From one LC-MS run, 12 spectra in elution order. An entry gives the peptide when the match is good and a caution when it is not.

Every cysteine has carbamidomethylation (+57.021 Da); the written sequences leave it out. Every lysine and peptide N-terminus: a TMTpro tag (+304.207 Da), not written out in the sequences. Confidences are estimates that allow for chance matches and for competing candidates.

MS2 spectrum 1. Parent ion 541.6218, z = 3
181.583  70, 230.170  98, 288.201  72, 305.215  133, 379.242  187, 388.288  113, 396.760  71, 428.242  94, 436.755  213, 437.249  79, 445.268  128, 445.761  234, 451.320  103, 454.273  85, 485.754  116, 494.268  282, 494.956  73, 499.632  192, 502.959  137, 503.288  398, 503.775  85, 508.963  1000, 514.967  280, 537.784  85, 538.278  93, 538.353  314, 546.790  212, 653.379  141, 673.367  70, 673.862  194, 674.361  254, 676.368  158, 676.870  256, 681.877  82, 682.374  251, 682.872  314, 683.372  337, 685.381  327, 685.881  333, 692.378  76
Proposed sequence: RRGT(ph)DDSK
Certainty: 0.99
Monoisotopic mass: 1621.8434 Da; Organism: Plasmodium falciparum
Identified fragments: 451.320 [y1] | 538.353 [y2] | 653.379 [y3] | 379.242 [b4-H3PO4++] | 436.755 [b5-H3PO4++] | 494.268 [b6-H3PO4++] | 537.784 [b7-H3PO4++] | 508.963 [precursor-H3PO4+++] | 305.215 [whole tag]

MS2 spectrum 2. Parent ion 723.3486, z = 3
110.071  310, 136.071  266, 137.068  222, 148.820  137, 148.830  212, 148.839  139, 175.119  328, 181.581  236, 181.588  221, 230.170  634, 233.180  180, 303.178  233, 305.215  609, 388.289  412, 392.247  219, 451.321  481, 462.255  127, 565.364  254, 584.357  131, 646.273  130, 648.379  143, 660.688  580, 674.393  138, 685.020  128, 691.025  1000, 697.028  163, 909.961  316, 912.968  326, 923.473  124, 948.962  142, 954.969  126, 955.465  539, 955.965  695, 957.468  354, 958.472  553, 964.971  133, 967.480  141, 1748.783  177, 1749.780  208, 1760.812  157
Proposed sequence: SVNKEEENCS(ph)QR
Certainty: 0.90
Monoisotopic mass: 2167.0226 Da; Organism: Plasmodium falciparum
Identified fragments: 175.119 [y1] | 303.178 [y2] | 392.247 [b1] | 648.379 [b6++] | 646.273 [y5-H3PO4] | 305.215 [whole tag]

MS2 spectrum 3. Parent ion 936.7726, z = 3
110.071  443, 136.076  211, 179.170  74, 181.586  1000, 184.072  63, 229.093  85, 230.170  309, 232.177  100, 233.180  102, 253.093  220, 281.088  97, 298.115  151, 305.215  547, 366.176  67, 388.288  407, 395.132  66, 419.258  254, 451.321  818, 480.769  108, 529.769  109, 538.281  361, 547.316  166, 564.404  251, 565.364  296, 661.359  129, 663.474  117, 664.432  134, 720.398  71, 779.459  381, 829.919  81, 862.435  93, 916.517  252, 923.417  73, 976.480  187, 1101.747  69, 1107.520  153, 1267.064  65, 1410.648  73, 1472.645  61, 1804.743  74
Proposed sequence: NQNSNNMNS(ph)NNYIHDVNK
Certainty: 0.50
Other possibilities: NQNSNNMNSNNY(ph)IHDVNK (confidence 0.45)
Too few site-determining ions to place the modification firmly.
Organism: Plasmodium falciparum
Identified fragments, assuming the first: 451.321 [y1] | 565.364 [y2] | 664.432 [y3] | 779.459 [y4] | 916.517 [y5] | 419.258 [b1] | 547.316 [b2] | 661.359 [b3] | 862.435 [b5] | 976.480 [b6] | 1107.520 [b7] | 229.093 [internal NN] | 253.093 [internal HD] | 366.176 [internal IHD] | 110.071 [imm H] | 136.076 [imm Y] | 305.215 [whole tag]

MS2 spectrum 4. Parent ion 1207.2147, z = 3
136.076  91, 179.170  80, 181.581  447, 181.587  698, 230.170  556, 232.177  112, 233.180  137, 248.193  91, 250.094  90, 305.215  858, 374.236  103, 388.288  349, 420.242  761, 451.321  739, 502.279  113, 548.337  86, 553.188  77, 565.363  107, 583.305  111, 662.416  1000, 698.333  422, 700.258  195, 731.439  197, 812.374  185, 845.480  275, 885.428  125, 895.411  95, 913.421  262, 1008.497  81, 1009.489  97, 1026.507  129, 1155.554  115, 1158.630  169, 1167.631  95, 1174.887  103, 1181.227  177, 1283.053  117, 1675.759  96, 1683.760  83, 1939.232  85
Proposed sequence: DYDNTIEENCESNRYNQNINS(ph)PNK
Certainty: 0.99
Monoisotopic mass: 3618.6179 Da; Organism: Plasmodium falciparum
Identified fragments: 451.321 [y1] | 565.363 [y2] | 662.416 [y3] | 420.242 [b1] | 583.305 [b2] | 698.333 [b3] | 812.374 [b4] | 913.421 [b5] | 1026.507 [b6] | 1155.554 [b7] | 548.337 [y2-NH3] | 731.439 [y4-H3PO4] | 845.480 [y5-H3PO4] | 895.411 [b5-H2O] | 1008.497 [b6-H2O] | 1009.489 [b6-NH3] | 885.428 [a5] | 136.076 [imm Y] | 305.215 [whole tag]

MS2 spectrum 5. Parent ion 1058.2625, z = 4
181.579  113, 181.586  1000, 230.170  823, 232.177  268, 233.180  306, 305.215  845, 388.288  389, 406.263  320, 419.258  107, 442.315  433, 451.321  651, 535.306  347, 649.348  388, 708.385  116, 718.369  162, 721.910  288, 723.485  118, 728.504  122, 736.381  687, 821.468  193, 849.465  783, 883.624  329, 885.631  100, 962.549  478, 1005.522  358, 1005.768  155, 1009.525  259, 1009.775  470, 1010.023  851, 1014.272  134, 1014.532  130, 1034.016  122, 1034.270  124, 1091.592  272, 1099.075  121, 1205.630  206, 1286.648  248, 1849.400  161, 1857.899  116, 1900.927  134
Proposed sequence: TENSLLENNS(ph)NENKS(ph)ETDNENSDKK
Certainty: 0.45
Other possibilities: TENSLLENNS(ph)NENKSET(ph)DNENSDKK (confidence 0.20); TENSLLENNSNENKS(ph)ET(ph)DNENSDKK (confidence 0.20); another sequence or form (confidence 0.15)
Too few site-determining ions to place the modification firmly.
Organism: Plasmodium falciparum
Identified fragments, assuming the first: 451.321 [y1] | 883.624 [y2] | 442.315 [y2++] | 721.910 [y7++] | 406.263 [b1] | 535.306 [b2] | 649.348 [b3] | 736.381 [b4] | 849.465 [b5] | 962.549 [b6] | 1091.592 [b7] | 1205.630 [b8] | 718.369 [b4-H2O] | 708.385 [a4] | 821.468 [a5] | 305.215 [whole tag]

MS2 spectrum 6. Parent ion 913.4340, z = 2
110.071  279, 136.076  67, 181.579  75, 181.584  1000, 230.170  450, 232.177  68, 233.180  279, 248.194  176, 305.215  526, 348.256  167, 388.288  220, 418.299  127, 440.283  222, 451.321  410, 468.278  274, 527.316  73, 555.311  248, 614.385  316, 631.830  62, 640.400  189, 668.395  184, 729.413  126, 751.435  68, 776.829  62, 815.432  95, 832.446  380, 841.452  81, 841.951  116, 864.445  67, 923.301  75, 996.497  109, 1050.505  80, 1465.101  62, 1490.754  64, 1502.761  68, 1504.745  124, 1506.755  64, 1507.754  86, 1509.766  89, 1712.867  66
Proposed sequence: YSIM(ox)S(ph)DDYK
Certainty: 0.99
Monoisotopic mass: 1824.8502 Da; Organism: Plasmodium falciparum
Identified fragments: 451.321 [y1] | 614.385 [y2] | 729.413 [y3] | 468.278 [b1] | 555.311 [b2] | 668.395 [b3] | 815.432 [b4] | 751.435 [b4-CH4SO] | 440.283 [a1] | 527.316 [a2] | 640.400 [a3] | 864.445 [precursor-H3PO4++] | 136.076 [imm Y] | 305.215 [whole tag]

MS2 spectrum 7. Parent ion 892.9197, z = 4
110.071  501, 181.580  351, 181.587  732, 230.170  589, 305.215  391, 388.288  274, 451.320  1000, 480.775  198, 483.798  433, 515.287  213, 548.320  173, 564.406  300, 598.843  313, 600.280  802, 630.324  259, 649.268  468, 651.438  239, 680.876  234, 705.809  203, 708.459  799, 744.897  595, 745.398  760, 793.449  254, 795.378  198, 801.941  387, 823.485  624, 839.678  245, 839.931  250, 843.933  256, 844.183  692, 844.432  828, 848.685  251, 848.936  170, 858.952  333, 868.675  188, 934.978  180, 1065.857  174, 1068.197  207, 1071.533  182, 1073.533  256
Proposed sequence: NKDETYEIDS(ph)TVENDS(ph)HDGSLK
Certainty: 0.55
Other possibilities: NKDETYEIDST(ph)VENDS(ph)HDGSLK (confidence 0.35); NKDETYEIDS(ph)T(ph)VENDSHDGSLK (confidence 0.05)
Too few site-determining ions to place the modification firmly.
Organism: Plasmodium falciparum
Identified fragments, assuming the first: 451.320 [y1] | 564.406 [y2] | 651.438 [y3] | 708.459 [y4] | 823.485 [y5] | 480.775 [y6++] | 483.798 [b3++] | 548.320 [b4++] | 598.843 [b5++] | 744.897 [b7++] | 858.952 [b9++] | 515.287 [y7-H3PO4++] | 110.071 [imm H] | 305.215 [whole tag] | 745.398 [b7++ M+1]

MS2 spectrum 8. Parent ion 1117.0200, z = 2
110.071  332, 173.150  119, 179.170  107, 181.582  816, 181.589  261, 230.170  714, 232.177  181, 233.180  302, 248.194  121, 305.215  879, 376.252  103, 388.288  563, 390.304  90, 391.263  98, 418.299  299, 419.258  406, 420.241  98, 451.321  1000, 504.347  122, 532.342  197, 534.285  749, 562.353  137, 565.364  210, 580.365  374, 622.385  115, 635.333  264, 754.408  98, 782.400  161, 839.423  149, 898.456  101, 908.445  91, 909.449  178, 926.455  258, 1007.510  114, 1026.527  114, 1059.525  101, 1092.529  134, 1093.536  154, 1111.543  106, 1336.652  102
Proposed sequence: NDTFGSVTS(ph)MNDEK
Certainty: 0.55
Other possibilities: NDTFGSVT(ph)SMNDEK (confidence 0.40)
Too few site-determining ions to place the modification firmly.
Organism: Plasmodium falciparum
Identified fragments, assuming the first: 451.321 [y1] | 580.365 [y2] | 419.258 [b1] | 534.285 [b2] | 635.333 [b3] | 782.400 [b4] | 839.423 [b5] | 926.455 [b6] | 562.353 [y2-H2O] | 908.445 [b6-H2O] | 1007.510 [b7-H2O] | 391.263 [a1] | 754.408 [a4] | 898.456 [a6] | 305.215 [whole tag]

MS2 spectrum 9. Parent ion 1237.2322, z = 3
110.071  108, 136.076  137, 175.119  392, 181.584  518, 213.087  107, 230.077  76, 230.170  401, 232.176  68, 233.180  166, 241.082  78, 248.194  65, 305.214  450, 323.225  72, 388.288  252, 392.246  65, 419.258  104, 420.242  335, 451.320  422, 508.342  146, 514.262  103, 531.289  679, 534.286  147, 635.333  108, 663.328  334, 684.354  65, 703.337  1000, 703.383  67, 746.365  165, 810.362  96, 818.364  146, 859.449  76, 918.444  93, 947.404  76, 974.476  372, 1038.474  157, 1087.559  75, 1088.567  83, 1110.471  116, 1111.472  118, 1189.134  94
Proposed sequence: DNEM(ox)LDITS(ph)VGANDEYKYEDGDNLER
Certainty: 0.45
Other possibilities: DNEM(ox)LDIT(ph)SVGANDEYKYEDGDNLER (confidence 0.40); DNEM(ox)LDITSVGANDEY(ph)KYEDGDNLER (confidence 0.05)
Too few site-determining ions to place the modification firmly.
Organism: Plasmodium falciparum
Identified fragments, assuming the first: 175.119 [y1] | 531.289 [y4] | 703.337 [y6] | 818.364 [y7] | 947.404 [y8] | 1110.471 [y9] | 420.242 [b1] | 534.286 [b2] | 663.328 [b3] | 810.362 [b4] | 1038.474 [b6] | 514.262 [y4-NH3] | 746.365 [b4-CH4SO] | 859.449 [b5-CH4SO] | 974.476 [b6-CH4SO] | 1087.559 [b7-CH4SO] | 392.246 [a1] | 635.333 [a3] | 230.077 [internal ND] | 136.076 [imm Y] | 305.214 [whole tag] | 1088.567 [b7-CH4SO M+1] | 1111.472 [y9 M+1]

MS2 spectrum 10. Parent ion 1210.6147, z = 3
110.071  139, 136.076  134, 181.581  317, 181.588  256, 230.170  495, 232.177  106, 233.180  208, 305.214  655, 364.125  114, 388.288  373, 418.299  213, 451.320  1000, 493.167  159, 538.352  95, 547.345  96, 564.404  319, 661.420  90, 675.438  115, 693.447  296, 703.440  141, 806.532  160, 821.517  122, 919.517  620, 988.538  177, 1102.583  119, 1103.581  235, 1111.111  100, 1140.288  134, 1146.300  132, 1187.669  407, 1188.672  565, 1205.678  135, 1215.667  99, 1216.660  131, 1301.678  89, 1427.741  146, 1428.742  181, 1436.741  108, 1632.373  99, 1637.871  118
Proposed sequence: IERTDS(ph)NIPDS(ph)NENVENKIEIK
Certainty: 0.98
Monoisotopic mass: 3628.8208 Da; Organism: Plasmodium falciparum
Identified fragments: 451.320 [y1] | 564.404 [y2] | 693.447 [y3] | 806.532 [y4] | 418.299 [b1] | 547.345 [b2] | 703.440 [b3] | 919.517 [b5] | 675.438 [y3-H2O] | 988.538 [b6-H3PO4] | 1102.583 [b7-H3PO4] | 1215.667 [b8-H3PO4] | 1427.741 [b10-H3PO4] | 493.167 [internal IPDS(ph)] | 305.214 [whole tag] | 1428.742 [b10-H3PO4 M+1]

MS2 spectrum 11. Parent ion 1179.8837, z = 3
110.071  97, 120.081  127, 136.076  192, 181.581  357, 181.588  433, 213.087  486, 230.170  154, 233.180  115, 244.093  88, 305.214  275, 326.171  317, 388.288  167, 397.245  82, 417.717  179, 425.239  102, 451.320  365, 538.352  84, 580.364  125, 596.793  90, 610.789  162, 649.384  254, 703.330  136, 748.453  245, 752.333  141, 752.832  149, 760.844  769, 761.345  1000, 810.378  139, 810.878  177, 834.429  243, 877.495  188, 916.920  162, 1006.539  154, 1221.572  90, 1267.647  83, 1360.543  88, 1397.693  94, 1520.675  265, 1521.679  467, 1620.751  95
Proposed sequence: REEDEQEANDVPDLVENFEEVS(ph)KE
Certainty: 0.90
Monoisotopic mass: 3536.6329 Da; Organism: Plasmodium falciparum
Identified fragments: 580.364 [y2] | 834.429 [b4] | 417.717 [b4++] | 610.789 [b7++] | 703.330 [b9++] | 1520.675 [b10] | 760.844 [b10++] | 810.378 [b11++] | 649.384 [y3-H3PO4] | 748.453 [y4-H3PO4] | 877.495 [y5-H3PO4] | 1006.539 [y6-H3PO4] | 1267.647 [y8-H3PO4] | 752.333 [b10-NH3++] | 326.171 [internal PDL] | 425.239 [internal VPDL] | 120.081 [imm F] | 305.214 [whole tag] | 752.832 [b10-NH3++ M+1] | 761.345 [b10++ M+1] | 810.878 [b11++ M+1] | 1521.679 [b10 M+1]

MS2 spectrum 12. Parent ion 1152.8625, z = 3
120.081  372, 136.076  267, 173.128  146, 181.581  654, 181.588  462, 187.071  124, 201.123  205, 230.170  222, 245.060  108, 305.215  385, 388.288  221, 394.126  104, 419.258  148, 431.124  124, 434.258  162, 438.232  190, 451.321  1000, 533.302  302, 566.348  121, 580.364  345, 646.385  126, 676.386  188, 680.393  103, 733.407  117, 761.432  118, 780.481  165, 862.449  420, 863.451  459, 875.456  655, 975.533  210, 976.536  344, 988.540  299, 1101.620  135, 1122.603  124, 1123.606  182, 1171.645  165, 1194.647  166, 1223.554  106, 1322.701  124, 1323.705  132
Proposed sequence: NNLNDLLS(ph)LEYDDVDVDSNEDNDK
Certainty: 0.50
Other possibilities: NNLNDLLSLEYDDVDVDS(ph)NEDNDK (confidence 0.25); NNLNDLLSLEY(ph)DDVDVDSNEDNDK (confidence 0.15)
Too few site-determining ions to place the modification firmly.
Organism: Plasmodium falciparum
Identified fragments, assuming the first: 451.321 [y1] | 566.348 [y2] | 680.393 [y3] | 419.258 [b1] | 533.302 [b2] | 646.385 [b3] | 875.456 [b5] | 988.540 [b6] | 1101.620 [b7] | 394.126 [internal YDD] | 136.076 [imm Y] | 305.215 [whole tag]

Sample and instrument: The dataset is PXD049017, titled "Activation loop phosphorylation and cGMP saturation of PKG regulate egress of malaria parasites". The origin of the sample is Plasmodium falciparum 3D7. Recorded for this sample: strain: 3D7; material: schizonts; treatment: compound 2 for 2 h then washout for 15 min; extract: phosphopeptides (SMOAC TiO2 and Fe-NTA), high pH reversed-phase fraction; tmt mix: PKG-GFP control, pkg T695A and pkg T695E lines (rapamycin treated), 3 biological x 2 technical replicates; fraction: 4. Peptides were produced with trypsin as the protease. How were the spectra acquired? On Orbitrap Eclipse, using HCD.